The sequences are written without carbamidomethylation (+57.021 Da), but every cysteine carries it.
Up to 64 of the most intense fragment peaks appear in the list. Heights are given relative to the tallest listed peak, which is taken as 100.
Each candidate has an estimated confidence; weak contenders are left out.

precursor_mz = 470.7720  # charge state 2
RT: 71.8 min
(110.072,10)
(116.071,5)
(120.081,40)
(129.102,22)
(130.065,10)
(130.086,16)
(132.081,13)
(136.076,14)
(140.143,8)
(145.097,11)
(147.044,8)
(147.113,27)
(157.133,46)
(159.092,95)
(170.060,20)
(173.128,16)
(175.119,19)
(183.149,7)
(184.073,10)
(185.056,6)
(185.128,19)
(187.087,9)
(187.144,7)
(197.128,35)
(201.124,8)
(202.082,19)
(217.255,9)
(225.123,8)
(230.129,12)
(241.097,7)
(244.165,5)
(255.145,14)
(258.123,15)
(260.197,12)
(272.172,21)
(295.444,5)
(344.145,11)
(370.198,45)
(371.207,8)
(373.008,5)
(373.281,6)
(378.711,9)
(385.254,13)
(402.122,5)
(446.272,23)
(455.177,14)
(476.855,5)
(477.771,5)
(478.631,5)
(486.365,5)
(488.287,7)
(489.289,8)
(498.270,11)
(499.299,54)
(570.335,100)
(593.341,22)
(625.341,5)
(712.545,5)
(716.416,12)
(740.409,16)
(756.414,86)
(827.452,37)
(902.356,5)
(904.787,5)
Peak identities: 175.119 is y1 +R; 272.172 is y2 +P; 385.254 is y3 +L; 499.299 is y4 +N; 570.335 is y5 +A; 756.414 is y6 +W; 378.711 is y6^2; 827.452 is y7 +A; 185.128 is b2 +LA; 371.207 is b3 +W; 255.145 is y2-NH3; 370.198 is y6-NH3^2; 157.133 is a2; 230.129 is internal AW-CO; 258.123 is internal AW; 159.092 is imm W
Ranking: {"LAWANLPR": "99%"}
Modified residues: none | Elemental formula: C44H69N13O10 | Cleavages seen: 7 of 7 | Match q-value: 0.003 | Measured neutral mass: 939.529 Da | Specificity: one end was not made by the enzyme | Stretches of unproven order: none

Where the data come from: Species of origin: Phaffia rhodozyma. The sample: strain: CBS 6938; material: cells; time: 12 h culture; extract: K-ε-GG ubiquitin remnant peptide enrichment. Digestion enzyme: trypsin. Fragmentation: HCD; instrument: Q Exactive HF-X.